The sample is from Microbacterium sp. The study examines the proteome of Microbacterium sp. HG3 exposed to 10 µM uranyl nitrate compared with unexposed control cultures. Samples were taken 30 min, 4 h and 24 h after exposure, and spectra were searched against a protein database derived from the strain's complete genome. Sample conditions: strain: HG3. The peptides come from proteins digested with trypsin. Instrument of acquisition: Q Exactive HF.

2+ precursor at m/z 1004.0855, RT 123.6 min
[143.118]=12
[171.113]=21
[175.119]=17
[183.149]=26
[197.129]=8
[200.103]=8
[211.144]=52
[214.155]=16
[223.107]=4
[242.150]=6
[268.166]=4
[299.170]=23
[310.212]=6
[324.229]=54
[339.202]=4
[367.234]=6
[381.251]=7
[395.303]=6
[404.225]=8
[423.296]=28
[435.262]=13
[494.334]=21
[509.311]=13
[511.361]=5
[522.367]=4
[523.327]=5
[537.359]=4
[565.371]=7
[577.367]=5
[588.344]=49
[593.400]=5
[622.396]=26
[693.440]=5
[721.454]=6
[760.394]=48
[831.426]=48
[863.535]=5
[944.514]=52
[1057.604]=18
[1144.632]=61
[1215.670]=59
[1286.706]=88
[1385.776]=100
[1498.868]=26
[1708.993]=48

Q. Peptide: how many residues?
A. Number of residues: 20.

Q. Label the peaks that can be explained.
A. a2 at 143.118, b2 at 171.113, y1 at 175.119, int. PL-CO at 183.149, int. AQ at 200.103, int. PL at 211.144, int. VAA at 242.150, b3 at 299.170, int. PLI at 324.229, int. QPL at 339.202, y3 at 404.225, int. PLIV at 423.296, int. PLIVA at 494.334, b5 at 509.311, int. PLIVAA at 565.371, y5 at 588.344, b6 at 622.396, b7 at 721.454, y7 at 760.394, y8 at 831.426, b9 at 863.535, y9 at 944.514, y10 at 1057.604, y11 at 1144.632, y12 at 1215.670, y13 at 1286.706, y14 at 1385.776, y15 at 1498.868, y17 at 1708.993

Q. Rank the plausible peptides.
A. VAQPLIVAASLIAGDALTQR (confident, 99%)